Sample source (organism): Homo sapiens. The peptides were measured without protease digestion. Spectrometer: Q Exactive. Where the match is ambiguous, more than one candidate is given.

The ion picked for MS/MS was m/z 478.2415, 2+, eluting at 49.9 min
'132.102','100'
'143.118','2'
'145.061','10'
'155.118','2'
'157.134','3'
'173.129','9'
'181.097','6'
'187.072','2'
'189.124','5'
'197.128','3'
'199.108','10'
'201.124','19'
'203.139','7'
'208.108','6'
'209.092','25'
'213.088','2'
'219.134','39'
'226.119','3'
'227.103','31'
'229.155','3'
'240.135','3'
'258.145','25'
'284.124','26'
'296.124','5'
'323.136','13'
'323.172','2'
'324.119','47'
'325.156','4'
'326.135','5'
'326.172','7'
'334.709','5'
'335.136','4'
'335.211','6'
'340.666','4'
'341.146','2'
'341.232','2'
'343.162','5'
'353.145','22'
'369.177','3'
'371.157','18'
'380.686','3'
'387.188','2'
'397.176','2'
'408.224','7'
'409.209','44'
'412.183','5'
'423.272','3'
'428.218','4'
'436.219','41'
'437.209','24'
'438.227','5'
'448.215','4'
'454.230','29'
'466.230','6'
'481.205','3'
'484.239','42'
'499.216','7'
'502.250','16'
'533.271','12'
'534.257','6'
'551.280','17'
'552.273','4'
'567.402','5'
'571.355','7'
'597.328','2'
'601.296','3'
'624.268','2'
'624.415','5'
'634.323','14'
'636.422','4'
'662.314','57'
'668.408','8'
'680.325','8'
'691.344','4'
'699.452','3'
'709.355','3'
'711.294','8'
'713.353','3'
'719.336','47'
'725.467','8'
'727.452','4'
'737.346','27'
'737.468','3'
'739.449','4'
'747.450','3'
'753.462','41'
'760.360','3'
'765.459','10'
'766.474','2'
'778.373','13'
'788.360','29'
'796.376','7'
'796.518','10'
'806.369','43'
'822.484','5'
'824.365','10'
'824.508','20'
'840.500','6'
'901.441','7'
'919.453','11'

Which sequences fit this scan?
QPDLPEGSL (confident)

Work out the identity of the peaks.
132.102 (y1), 662.314 (b6-H2O), 719.336 (b7-H2O), 324.119 (b3-NH3), 806.369 (b8-H2O), 484.239 (y5-H2O), 436.219 (b4-H2O), 219.134 (y2), 227.103 (int PE), 454.230 (b4), 737.346 (b7), 284.124 (int PEG), 209.092 (b2-NH3), 258.145 (y3-H2O), 201.124 (y2-H2O), 371.157 (int PEGS), 551.280 (b5), 502.250 (y5), 323.136 (b3-H2O), 533.271 (b5-H2O), 199.108 (int PE-CO), 145.061 (int GS), 680.325 (b6), 326.172 (int PDL), 208.108 (b2-H2O), 534.257 (b5-NH3), 226.119 (b2), 709.355 (a7), 187.072 (int EG), 341.146 (b3), 213.088 (int PD), 387.188 (y4-H2O), 597.328 (y6-H2O)
Probable second peptide in the scan: LPRGVLEGL/2 at m/z 477.29, with 189.124 (y2), 636.422 (b6), 765.459 (b7), 822.484 (b8), 840.500 (y8)